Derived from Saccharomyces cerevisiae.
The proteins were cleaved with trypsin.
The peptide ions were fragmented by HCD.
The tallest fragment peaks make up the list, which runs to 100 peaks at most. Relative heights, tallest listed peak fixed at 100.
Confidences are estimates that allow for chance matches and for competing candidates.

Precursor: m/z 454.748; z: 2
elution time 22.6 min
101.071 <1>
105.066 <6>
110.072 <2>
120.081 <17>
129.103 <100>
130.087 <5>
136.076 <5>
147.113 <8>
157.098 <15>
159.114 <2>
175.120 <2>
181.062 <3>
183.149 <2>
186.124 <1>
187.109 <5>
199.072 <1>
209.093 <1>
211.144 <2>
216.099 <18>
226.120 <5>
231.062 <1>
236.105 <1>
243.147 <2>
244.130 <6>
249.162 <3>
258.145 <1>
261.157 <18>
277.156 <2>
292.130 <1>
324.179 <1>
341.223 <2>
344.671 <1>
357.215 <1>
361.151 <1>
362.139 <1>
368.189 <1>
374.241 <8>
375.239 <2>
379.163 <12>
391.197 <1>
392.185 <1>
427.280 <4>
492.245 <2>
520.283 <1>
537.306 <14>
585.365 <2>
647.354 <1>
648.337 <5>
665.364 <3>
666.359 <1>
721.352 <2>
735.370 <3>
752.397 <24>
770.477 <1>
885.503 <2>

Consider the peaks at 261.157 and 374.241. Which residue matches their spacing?
The spacing comes out at 113.084. That corresponds to leucine or isoleucine (L/I), residue mass 113.084.

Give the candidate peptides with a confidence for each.
GVSQYLNK 99%

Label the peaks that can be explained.
101.071 [imm Q]; 129.103 [a2]; 130.087 [y1-NH3]; 136.076 [imm Y]; 147.113 [y1]; 157.098 [b2]; 159.114 [internal VS-CO]; 187.109 [internal VS]; 216.099 [internal SQ]; 226.120 [b3-H2O]; 243.147 [y2-H2O]; 244.130 [b3]; 249.162 [internal YL-CO]; 261.157 [y2]; 277.156 [internal YL]; 292.130 [internal QY]; 357.215 [y3-NH3]; 361.151 [internal SQY-H2O]; 368.189 [y6-NH3²⁺]; 374.241 [y3]; 379.163 [internal SQY]; 391.197 [internal YLN]; 492.245 [internal SQYL]; 520.283 [y4-NH3]; 537.306 [y4]; 648.337 [b6]; 665.364 [y5]; 735.370 [y6-NH3]; 752.397 [y6]

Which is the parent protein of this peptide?
Aminopeptidase 2, mitochondrial (APE2, P32454), residues 504 to 511 (not unique: other genes encoding it, 1).

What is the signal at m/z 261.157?
The signal at m/z 261.157 corresponds to y2, namely the last 2 residues (NK), charge 1+.